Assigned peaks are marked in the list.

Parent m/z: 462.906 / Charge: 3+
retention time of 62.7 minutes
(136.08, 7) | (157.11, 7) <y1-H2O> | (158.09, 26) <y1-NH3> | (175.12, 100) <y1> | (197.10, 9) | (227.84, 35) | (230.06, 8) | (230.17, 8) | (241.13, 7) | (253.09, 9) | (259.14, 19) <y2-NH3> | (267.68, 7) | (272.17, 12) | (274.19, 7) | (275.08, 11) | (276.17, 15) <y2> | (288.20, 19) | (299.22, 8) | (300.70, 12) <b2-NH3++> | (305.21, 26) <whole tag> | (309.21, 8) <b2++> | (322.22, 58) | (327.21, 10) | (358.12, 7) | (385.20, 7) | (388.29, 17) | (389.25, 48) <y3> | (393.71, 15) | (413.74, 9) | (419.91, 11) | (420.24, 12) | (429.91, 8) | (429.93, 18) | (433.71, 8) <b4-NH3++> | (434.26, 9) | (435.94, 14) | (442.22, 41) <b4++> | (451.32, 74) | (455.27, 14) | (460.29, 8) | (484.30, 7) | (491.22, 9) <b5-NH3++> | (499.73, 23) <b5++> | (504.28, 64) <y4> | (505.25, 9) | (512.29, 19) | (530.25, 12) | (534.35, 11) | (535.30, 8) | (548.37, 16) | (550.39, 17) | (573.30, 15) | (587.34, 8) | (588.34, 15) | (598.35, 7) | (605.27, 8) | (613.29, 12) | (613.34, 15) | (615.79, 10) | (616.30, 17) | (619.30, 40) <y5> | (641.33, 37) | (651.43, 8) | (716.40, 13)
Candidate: [+304.2071]-RRC[+47.9847]DDLTR
Assignment confidence: good, 90%
Modifications: a TMTpro tag on the N-terminus and trioxidation on C3
Formula: C47[13C]7H96N18[15N]2O20S
Monoisotopic mass: 1385.7006 Da
Intensity explained: 39%
Precursor neutral mass: 1385.696 Da

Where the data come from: The biological source of the sample is Homo sapiens. Peptides were produced with trypsin as the protease. Frag. method: HCD.